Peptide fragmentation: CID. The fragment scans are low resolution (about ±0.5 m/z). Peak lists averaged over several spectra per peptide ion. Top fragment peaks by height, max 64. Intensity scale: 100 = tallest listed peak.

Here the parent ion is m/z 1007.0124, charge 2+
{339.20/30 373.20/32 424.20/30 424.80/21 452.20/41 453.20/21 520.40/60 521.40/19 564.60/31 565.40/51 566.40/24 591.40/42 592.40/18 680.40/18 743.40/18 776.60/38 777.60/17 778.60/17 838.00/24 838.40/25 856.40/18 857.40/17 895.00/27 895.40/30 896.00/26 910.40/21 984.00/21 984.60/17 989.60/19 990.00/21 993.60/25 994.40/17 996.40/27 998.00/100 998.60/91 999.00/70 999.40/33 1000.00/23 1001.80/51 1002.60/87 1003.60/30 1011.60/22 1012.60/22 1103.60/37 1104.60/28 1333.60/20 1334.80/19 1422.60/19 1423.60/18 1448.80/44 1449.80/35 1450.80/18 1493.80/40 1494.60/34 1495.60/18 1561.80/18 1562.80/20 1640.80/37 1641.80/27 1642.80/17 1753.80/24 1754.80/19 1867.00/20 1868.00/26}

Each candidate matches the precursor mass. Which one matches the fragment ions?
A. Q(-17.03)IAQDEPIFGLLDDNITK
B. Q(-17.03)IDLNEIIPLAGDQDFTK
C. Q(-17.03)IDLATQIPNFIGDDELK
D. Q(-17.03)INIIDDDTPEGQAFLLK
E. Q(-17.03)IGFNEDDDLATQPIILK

Candidate D, Q(-17.03)INIIDDDTPEGQAFLLK. The counts of b and y ions that match are 4 for A, 4 for B, 4 for C, 22 for D and 6 for E.

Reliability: high
Labelled peaks:
b3: 339.20
y3: 373.20
a4: 424.20
b4: 452.20
y4: 520.40
y4 isotope: 521.40
b5: 565.40
b5 isotope: 566.40
y5: 591.40
y5 isotope: 592.40
b6: 680.40
y7: 776.60
y7 isotope: 777.60
y15 2+: 838.00
y16 2+: 895.00
b8: 910.40
y9-H2O: 984.60
prec-H2O 2+: 998.00
y9: 1002.60
y9 isotope: 1003.60
b9: 1011.60
y10: 1103.60
y10 isotope: 1104.60
y12: 1333.60
b13: 1422.60
b13 isotope: 1423.60
y13: 1448.80
y13 isotope: 1449.80
b14: 1493.80
y14: 1561.80
y14 isotope: 1562.80
b15: 1640.80
b15 isotope: 1641.80
b16: 1753.80
b16 isotope: 1754.80
b17: 1867.00
b17 isotope: 1868.00